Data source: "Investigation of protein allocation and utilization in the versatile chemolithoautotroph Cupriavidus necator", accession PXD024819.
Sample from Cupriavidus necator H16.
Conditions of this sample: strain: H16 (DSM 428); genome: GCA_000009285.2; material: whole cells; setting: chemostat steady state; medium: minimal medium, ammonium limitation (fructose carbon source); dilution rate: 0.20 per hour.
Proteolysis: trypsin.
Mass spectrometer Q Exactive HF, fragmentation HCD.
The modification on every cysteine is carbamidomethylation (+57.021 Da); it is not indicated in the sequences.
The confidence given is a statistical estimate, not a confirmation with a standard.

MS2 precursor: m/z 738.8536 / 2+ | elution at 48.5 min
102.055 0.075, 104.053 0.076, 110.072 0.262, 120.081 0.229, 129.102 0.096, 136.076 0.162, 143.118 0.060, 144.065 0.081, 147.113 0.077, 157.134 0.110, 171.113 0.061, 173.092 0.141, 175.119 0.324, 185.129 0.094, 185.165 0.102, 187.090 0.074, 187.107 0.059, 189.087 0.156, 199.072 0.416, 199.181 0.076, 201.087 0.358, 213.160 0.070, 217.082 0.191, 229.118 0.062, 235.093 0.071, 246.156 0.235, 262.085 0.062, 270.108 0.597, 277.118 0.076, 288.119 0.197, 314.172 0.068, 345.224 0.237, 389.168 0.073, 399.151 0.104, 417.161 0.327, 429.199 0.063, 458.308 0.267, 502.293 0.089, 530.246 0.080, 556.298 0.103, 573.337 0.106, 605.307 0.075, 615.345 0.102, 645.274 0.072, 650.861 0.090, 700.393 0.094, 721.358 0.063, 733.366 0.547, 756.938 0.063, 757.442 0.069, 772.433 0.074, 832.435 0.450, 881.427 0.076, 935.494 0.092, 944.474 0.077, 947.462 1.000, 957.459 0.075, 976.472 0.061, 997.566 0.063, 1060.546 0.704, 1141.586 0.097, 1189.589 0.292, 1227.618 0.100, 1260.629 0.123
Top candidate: DTAELDVCDIGIR [very high, 99%]
Mods: only the fixed ones; Elemental formula: C60H101N17O24S; Mass error: +0.0 ppm; Source protein: Putative 4-hydroxy-4-methyl-2-oxoglutarate aldolase (H16_A2230, Q0K9J4); Residues: 103-115; Protein's organism: Cupriavidus necator; Neutral mass: 1475.693 Da
Assigned peaks: 947.462: y8, 1060.546: y9, 270.108: b3-H2O, 733.366: y6, 832.435: y7, 199.072: b2-H2O, 201.087: int AE, 417.161: b4, 175.119: y1, 1189.589: y10, 458.308: y4, 345.224: y3, 288.119: b3, 217.082: b2, 189.087: a2, 173.092: int TA, 1260.629: y11, 573.337: y5, 399.151: b4-H2O, 530.246: b5, 102.055: imm E, 389.168: a4, 645.274: b6, 314.172: int AEL, 429.199: int AELD, 229.118: int LD, 171.113: int IG, 143.118: int IG-CO